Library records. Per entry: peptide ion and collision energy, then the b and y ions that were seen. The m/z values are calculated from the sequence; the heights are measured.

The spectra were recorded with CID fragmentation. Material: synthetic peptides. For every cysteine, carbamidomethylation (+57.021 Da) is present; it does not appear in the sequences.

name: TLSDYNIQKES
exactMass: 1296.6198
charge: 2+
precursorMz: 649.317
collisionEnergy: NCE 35
peaks:
  215.14: 6.6  # b2
  235.09: 1.3  # y2
  302.17: 2.6  # b3
  363.19: 18.4  # y3
  417.20: 3.9  # b4
  491.25: 17.1  # y4
  498.74: 1.3  # y8(2+)
  532.27: 13.2  # b9(2+)
  542.25: 21.1  # y9(2+)
  580.26: 3.9  # b5
  596.80: 100.0  # b10(2+)
  598.79: 2.6  # y10(2+)
  604.33: 7.9  # y5
  694.30: 2.6  # b6
  718.37: 10.5  # y6
  807.39: 14.5  # b7
  881.44: 6.6  # y7
  935.45: 21.1  # b8
  996.46: 5.3  # y8
  1063.54: 14.5  # b9
  1083.50: 43.4  # y9

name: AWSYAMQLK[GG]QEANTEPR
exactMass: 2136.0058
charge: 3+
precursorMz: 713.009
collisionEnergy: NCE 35
peaks:
  251.63: 1.0  # y4(2+)
  258.12: 22.0  # b2
  272.17: 15.0  # y2
  345.16: 4.0  # b3
  401.21: 7.0  # y3
  408.70: 1.0  # y7(2+)
  472.73: 9.0  # y8(2+)
  502.26: 8.0  # y4
  508.22: 2.0  # b4
  579.26: 5.0  # b5
  593.79: 31.0  # y9(2+)
  597.29: 6.0  # b9(2+)
  616.30: 22.0  # y5
  650.34: 13.0  # y10(2+)
  661.32: 6.0  # b10(2+)
  687.34: 20.0  # y6
  725.84: 2.0  # b11(2+)
  761.36: 6.0  # b12(2+)
  779.89: 26.0  # y12(2+)
  815.40: 40.0  # y13(2+)
  816.38: 19.0  # y7
  818.38: 5.0  # b13(2+)
  838.36: 5.0  # b7
  868.91: 3.0  # b14(2+)
  896.94: 40.0  # y14(2+)
  933.43: 10.0  # b15(2+)
  940.45: 100.0  # y15(2+)
  944.44: 13.0  # y8
  951.44: 7.0  # b8
  981.95: 4.0  # b16(2+)
  1033.49: 1.0  # y16(2+)
  1186.58: 1.0  # y9
  1193.58: 5.0  # b9

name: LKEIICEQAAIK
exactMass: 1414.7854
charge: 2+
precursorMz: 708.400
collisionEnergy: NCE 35
peaks:
  242.19: 15.0  # b2
  260.20: 4.0  # y2
  331.23: 6.0  # y3
  371.23: 22.0  # b3
  402.27: 7.0  # y4
  466.75: 4.0  # y8(2+)
  484.31: 26.0  # b4
  530.33: 11.0  # y5
  543.29: 2.0  # b9(2+)
  578.81: 8.0  # b10(2+)
  597.40: 27.0  # b5
  635.35: 2.0  # b11(2+)
  651.86: 37.0  # y11(2+)
  659.37: 18.0  # y6
  757.43: 8.0  # b6
  819.40: 88.0  # y7
  886.47: 10.0  # b7
  932.49: 100.0  # y8
  1014.53: 7.0  # b8
  1045.57: 56.0  # y9
  1085.57: 9.0  # b9
  1156.60: 25.0  # b10
  1174.61: 95.0  # y10
  1269.69: 24.0  # b11

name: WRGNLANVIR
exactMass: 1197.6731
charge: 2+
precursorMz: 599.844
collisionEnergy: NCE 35
peaks:
  175.12: 10.3  # y1
  288.20: 4.1  # y2
  343.19: 18.6  # b2
  387.27: 4.1  # y3
  400.21: 1.0  # b3
  406.71: 2.1  # b7(2+)
  456.25: 7.2  # b8(2+)
  501.31: 7.2  # y4
  506.80: 10.3  # y9(2+)
  512.79: 2.1  # b9(2+)
  514.25: 16.5  # b4
  572.35: 19.6  # y5
  627.34: 5.2  # b5
  685.44: 10.3  # y6
  698.37: 8.2  # b6
  799.48: 11.3  # y7
  812.42: 25.8  # b7
  856.50: 100.0  # y8
  911.48: 35.1  # b8
  1024.57: 50.5  # b9

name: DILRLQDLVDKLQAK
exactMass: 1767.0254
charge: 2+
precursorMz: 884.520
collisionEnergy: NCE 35
peaks:
  346.21: 4.0  # y3
  459.29: 14.0  # y4
  498.30: 5.0  # b4
  587.39: 39.0  # y5
  611.39: 4.0  # b5
  655.38: 6.0  # b11(2+)
  702.41: 8.0  # y6
  711.92: 12.0  # b12(2+)
  713.92: 1.0  # y12(2+)
  739.45: 19.0  # b6
  770.46: 4.0  # y13(2+)
  775.95: 21.0  # b13(2+)
  801.48: 4.0  # y7
  811.47: 17.0  # b14(2+)
  827.01: 27.0  # y14(2+)
  854.47: 82.0  # b7
  914.57: 38.0  # y8
  967.56: 22.0  # b8
  1029.59: 6.0  # y9
  1066.63: 58.0  # b9
  1157.65: 1.0  # y10
  1181.65: 100.0  # b10
  1270.74: 5.0  # y11
  1309.75: 20.0  # b11
  1422.83: 15.0  # b12
  1550.89: 4.0  # b13

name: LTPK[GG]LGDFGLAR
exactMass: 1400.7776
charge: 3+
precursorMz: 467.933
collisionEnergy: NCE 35
peaks:
  215.14: 43.0  # b2
  246.16: 5.0  # y2
  282.17: 8.0  # y5(2+)
  334.21: 1.0  # b5(2+)
  339.68: 3.0  # y6(2+)
  359.24: 6.0  # y3
  362.72: 1.0  # b6(2+)
  416.26: 26.0  # y4
  420.23: 3.0  # b7(2+)
  424.73: 3.0  # y8(2+)
  493.77: 8.0  # b8(2+)
  522.28: 3.0  # b9(2+)
  545.80: 1.0  # y9(2+)
  554.33: 1.0  # b4
  563.33: 8.0  # y5
  578.82: 3.0  # b10(2+)
  594.33: 100.0  # y10(2+)
  614.34: 1.0  # b11(2+)
  644.85: 3.0  # y11(2+)
  667.41: 2.0  # b5
  678.36: 2.0  # y6
  724.44: 1.0  # b6
  735.38: 3.0  # y7
  839.46: 2.0  # b7

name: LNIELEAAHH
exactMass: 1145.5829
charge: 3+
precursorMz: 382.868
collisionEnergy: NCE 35
peaks:
  156.08: 7.0  # y1
  218.11: 6.0  # y4(2+)
  228.13: 24.0  # b2
  282.63: 10.0  # y5(2+)
  293.14: 2.0  # y2
  339.17: 22.0  # y6(2+)
  341.22: 7.0  # b3
  364.17: 18.0  # y3
  403.69: 13.0  # y7(2+)
  435.21: 25.0  # y4
  460.24: 100.0  # y8(2+)
  470.26: 7.0  # b4
  496.26: 3.0  # b9(2+)
  517.26: 56.0  # y9(2+)
  564.25: 8.0  # y5
  583.34: 6.0  # b5
  677.34: 6.0  # y6
  712.39: 2.0  # b6
  806.38: 3.0  # y7